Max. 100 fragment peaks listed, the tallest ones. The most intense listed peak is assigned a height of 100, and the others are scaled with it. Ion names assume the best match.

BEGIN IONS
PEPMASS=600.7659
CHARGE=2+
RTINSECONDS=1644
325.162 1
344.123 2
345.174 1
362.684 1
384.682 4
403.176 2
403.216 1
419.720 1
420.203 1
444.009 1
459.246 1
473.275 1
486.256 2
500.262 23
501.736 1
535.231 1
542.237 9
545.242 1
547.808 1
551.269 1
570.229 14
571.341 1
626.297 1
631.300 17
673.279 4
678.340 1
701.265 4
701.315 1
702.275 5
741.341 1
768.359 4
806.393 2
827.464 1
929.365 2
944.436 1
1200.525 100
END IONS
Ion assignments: 403.22 [y3] | 500.26 [y4] | 631.30 [y5] | 768.36 [y6] | 384.68 [y6²⁺] | 420.20 [y7²⁺] | 501.74 [y8²⁺] | 545.24 [y9²⁺] | 570.23 [b5] | 701.27 [b6] | 929.37 [b8] | 344.12 [b3-H2O] | 542.24 [a5] | 1200.53 [prec]
Sequence: (-17.03)-QSYAHMPMPR
Chance of being right: 99%
PTMs: cyclisation to pyroglutamate on the N-terminus; Calculated monoisotopic mass: 1199.5216 Da; Mass error: -3.6 ppm; Taxon: Caulobacter vibrioides

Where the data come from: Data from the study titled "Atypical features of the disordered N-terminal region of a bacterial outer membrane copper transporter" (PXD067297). This one is from Caulobacter vibrioides NA1000. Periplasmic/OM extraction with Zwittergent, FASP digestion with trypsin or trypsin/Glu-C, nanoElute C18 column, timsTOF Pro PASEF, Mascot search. Conditions of this sample: strain: NA1000; medium: PYE. Digestion was done with trypsin. Measured on timsTOF Pro.